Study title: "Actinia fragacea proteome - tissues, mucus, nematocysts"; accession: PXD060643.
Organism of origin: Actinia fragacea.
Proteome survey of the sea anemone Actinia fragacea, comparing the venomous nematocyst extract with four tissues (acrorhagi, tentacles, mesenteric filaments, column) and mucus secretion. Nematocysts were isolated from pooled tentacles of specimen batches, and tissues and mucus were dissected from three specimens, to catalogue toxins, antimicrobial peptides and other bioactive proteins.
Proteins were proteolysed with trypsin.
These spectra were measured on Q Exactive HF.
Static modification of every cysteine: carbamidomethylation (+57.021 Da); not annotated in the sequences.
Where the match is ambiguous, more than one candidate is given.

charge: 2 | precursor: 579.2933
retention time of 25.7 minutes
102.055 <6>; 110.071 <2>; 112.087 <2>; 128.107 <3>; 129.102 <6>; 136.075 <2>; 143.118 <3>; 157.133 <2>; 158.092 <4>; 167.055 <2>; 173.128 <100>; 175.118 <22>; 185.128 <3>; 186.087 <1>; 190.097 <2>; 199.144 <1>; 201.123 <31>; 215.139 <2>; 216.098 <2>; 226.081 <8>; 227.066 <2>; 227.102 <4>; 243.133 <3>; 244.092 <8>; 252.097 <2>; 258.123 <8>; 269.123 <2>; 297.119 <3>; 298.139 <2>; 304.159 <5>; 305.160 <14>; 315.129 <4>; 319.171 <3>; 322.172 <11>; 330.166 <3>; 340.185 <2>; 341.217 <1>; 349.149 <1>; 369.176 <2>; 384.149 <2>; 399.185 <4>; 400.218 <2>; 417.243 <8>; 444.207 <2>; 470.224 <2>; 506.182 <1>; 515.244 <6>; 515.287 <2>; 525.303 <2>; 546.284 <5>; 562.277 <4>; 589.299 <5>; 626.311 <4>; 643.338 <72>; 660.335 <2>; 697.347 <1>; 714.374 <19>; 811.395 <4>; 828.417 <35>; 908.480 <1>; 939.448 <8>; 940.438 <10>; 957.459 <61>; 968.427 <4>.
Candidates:
1) SIENAPEIER [firm]
Modified residues: none; Formula: C48H80N14O19; Calculated monoisotopic mass: 1156.5724 Da; Share of listed intensity explained: 84%; Cleavages seen: 8 of 9; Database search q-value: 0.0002; Source protein: Peptidyl-glycine alpha-amidating monooxygenase B-like isoform X1 (LOC116290559, A0A6P8HEP5); Stretches of unproven order: S1-I2
Assignments: 102.055 (imm E), 112.087 (imm R-NH3), 158.092 (y1-NH3), 173.128 (a2), 175.118 (y1), 186.087 (internal-NA), 201.123 (b2), 215.139 (internal-IE-CO), 216.098 (internal-EN-CO), 226.081 (internal-EN-H2O), 227.102 (internal-PE), 243.133 (internal-IE), 244.092 (internal-EN), 297.119 (internal-ENA-H2O), 298.139 (internal-APE), 304.159 (y2), 315.129 (internal-ENA), 322.172 (y5++), 330.166 (b3), 340.185 (internal-PEI), 400.218 (y3-NH3), 417.243 (y3), 444.207 (b4), 470.224 (y8-H2O++), 515.244 (b5), 546.284 (y4), 626.311 (y5-NH3), 643.338 (y5), 697.347 (y6-NH3), 714.374 (y6), 811.395 (y7-NH3), 828.417 (y7), 939.448 (y8-H2O), 940.438 (y8-NH3), 957.459 (y8)